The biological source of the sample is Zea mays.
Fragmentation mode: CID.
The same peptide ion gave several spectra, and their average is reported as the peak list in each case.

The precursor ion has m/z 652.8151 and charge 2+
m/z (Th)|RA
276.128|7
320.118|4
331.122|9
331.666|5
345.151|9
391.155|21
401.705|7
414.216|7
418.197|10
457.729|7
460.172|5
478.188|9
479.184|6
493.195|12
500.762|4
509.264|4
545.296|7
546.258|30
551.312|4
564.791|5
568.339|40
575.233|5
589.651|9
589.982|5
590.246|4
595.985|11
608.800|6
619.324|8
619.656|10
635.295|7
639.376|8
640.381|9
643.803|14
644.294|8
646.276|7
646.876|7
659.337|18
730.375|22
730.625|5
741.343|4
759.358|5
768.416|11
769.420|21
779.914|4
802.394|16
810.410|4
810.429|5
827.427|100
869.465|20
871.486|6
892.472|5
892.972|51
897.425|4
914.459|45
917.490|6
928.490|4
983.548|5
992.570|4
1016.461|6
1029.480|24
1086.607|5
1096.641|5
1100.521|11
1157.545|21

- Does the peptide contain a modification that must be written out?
  None to report.

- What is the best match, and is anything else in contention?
  - FGADSPAIQENR	99%

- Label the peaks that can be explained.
  827.427: y_7 | 914.459: y_8 | 546.258: y_4 | 1029.480: y_9 | 730.375: y_6 | 391.155: b_4 | 1157.545: y_11 | 659.337: y_5 | 643.803: precursor-H2O(2+) | 1100.521: y_10 | 418.197: y_3 | 331.122: internal GADS | 478.188: b_5 | 644.294: precursor-NH3(2+) | 414.216: y_7(2+) | 276.128: b_3 | 646.276: b_7 | 457.729: y_8(2+) | 1016.461: b_10 | 479.184: b_5+i | 460.172: b_5-H2O | 575.233: b_6 | 759.358: b_8 | 810.410: y_7-NH3 | 741.343: b_8-H2O | 897.425: y_8-NH3

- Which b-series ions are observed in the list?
  b3, b4, b5, b6, b7, b8 and b10.